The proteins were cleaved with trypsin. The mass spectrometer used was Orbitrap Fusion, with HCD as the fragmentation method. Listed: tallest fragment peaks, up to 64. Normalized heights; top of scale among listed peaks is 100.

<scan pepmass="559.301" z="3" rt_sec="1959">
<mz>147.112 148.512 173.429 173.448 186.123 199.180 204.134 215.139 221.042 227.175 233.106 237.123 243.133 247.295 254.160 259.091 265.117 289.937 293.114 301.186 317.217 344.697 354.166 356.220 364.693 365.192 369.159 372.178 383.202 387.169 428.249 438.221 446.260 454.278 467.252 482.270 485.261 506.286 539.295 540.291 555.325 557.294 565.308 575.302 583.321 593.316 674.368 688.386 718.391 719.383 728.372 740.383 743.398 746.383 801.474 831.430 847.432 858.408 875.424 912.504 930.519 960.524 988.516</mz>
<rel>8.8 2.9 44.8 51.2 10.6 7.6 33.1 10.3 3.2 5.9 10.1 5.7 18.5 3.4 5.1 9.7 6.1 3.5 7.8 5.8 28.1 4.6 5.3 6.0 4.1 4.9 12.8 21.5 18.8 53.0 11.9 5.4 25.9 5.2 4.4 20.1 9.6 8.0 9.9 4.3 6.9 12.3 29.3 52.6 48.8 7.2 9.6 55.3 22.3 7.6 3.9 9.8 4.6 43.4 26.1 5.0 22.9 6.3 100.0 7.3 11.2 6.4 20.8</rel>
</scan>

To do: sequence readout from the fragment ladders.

Since the precursor at m/z 559.301 has charge 3+, its neutral mass is 1674.881 Da.

Take water plus a proton (19.018) as the start and read the y series from the C-terminus:
y1 147.112: +128.094 = K
y2 204.134: +57.022 = G
y3 317.217: +113.083 = L/I
y4 446.260: +129.043 = E
y5 575.302: +129.042 = E
y6 688.386: +113.084 = L/I
y7 801.474: +113.088 = L/I
y8 930.519: +129.045 = E
From: last y ion; to: whole peptide (MH+); difference: 745.37 = residues not identified by this step

For the b series, read from the N-terminus and start from a proton (1.007):
b2 254.160: +253.153 = a gap that fits P + R (order open)
b3 383.202: +129.042 = E
b4 482.270: +99.068 = V
b5 583.321: +101.051 = T
b6 746.383: +163.062 = Y
b7 875.424: +129.041 = E
b8 988.516: +113.092 = L/I

Reading, N- to C-terminus: <gap 253.153>EVTYELLEELGK (unresolved stretches are given as masses). Any L could be I.

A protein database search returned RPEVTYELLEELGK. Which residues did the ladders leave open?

The gap of 253.153 is RP, calculated 253.154.
Whole peptide: calculated 1674.883 Da, measured 1674.881.

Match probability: 0.99
Fragment annotation: 875.424: b7 | 688.386: y6 | 575.302: y5 | 583.321: b5 | 746.383: b6 | 204.134: y2 | 565.308: b5-H2O | 317.217: y3 | 801.474: y7 | 446.260: y4 | 847.432: a7 | 718.391: a6 | 372.178: int LEE | 988.516: b8 | 482.270: b4 | 383.202: b3 | 243.133: int EL | 557.294: y5-H2O | 428.249: y4-H2O | 930.519: y8 | 186.123: y2-H2O | 215.139: int EL-CO | 259.091: int EE | 485.261: int ELLE | 147.112: y1 | 293.114: int YE | 199.180: int LL-CO | 912.504: y8-H2O | 555.325: a5 | 858.408: b7-NH3 | 265.117: int TY | 356.220: int ELL | 227.175: int LL | 237.123: int TY-CO | 438.221: b7 2+ | 354.166: int LEE-H2O | 454.278: a4 | 254.160: b2 | 365.192: b3-H2O | 344.697: y6 2+ | 364.693: b6-H2O 2+ | 728.372: b6-H2O